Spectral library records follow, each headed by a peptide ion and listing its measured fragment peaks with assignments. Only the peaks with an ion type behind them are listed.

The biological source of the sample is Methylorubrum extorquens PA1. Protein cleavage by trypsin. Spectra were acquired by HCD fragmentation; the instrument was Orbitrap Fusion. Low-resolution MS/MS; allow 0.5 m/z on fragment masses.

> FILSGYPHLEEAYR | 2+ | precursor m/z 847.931
1014.6 1.000 y8; 838.9 0.850 parent-H2O 2+; 661.6 0.500 y11 2+; 261.1 0.317 b2; 233.2 0.295 a2; 1015.6 0.278 y8 13C; 1434.9 0.242 y12; 780.6 0.214 y6; 1234.6 0.163 y10; 1177.5 0.146 y9;
778.5 0.106 b7; 136.1 0.105 imm(Y)
How sure: very strong

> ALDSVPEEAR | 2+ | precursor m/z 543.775
601.3 1.000 y5; 157.1 0.260 a2 or y1-H2O; 602.3 0.182 y5 13C; 369.1 0.175 b4-H2O; 185.0 0.154 b2; 902.5 0.149 y8; 787.5 0.097 y7; 387.2 0.086 b4; 300.0 0.080 b3; 246.2 0.074 y2;
700.4 0.062 y6; 175.1 0.055 y1; 468.4 0.047 b5-H2O; 903.5 0.031 y8 13C; 788.5 0.030 y7 13C; 370.1 0.022 b4-H2O 13C; 229.1 0.021 y2-NH3; 701.5 0.015 y6 13C
How sure: very strong

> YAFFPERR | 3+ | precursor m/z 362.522
136.1 1.000 imm(Y); 120.2 0.495 imm(F); 279.2 0.320 y4 2+; 352.8 0.301 y5 2+; 461.9 0.279 y7 2+; 207.2 0.265 a2; 175.1 0.241 y1; 540.3 0.200 y4-NH3; 426.4 0.157 y6 2+; 557.3 0.112 y4;
331.3 0.109 y2; 541.3 0.073 y4-NH3 13C; 235.1 0.067 b2; 558.3 0.042 y4 13C; 704.4 0.032 y5; 626.4 0.032 b5
How sure: very strong